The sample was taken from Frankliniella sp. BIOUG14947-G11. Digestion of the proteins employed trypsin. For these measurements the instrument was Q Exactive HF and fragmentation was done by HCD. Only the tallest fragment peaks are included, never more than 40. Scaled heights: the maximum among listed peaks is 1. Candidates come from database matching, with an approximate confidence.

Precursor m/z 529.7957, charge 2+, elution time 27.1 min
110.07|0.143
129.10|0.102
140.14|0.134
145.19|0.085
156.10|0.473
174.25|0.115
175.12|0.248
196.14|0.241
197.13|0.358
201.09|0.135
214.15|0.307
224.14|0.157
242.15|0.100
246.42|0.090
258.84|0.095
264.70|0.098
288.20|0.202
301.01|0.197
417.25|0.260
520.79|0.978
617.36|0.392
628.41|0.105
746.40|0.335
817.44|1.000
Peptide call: QIAEK[Lactyl]ELR (confidence 0.90)
Modifications: lactylation on K5
Theoretical neutral mass: 1057.5768 Da
Mass error: +0.1 ppm
Intensity explained: 65%
Cleavages seen: 6 of 7
Observed mass: 1057.577 Da
What each peak is:
817.44 → y6
520.79 → precursor-H2O++
617.36 → y4
746.40 → y5
214.15 → a2
417.25 → y3
175.12 → y1
288.20 → y2
224.14 → b2-H2O
201.09 → internal AE
242.15 → b2